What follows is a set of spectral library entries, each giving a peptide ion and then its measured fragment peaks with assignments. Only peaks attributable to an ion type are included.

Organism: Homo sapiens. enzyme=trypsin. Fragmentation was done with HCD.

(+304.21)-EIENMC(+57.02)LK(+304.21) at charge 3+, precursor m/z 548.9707
-----
305.215, 16 "tag ion"
406.264, 6 "a1"
434.258, 57 "b1"
451.321, 100 "y1"
519.350, 8 "a2"
547.342, 49 "b2"
564.405, 65 "y2"
648.389, 9 "a3"
676.384, 63 "b3"
724.435, 28 "y3"
762.430, 13 "a4"
773.403, 7 "b4-NH3"
790.427, 81 "b4"
893.477, 6 "a5"
921.467, 13 "b5"
-----
Confidence: 99%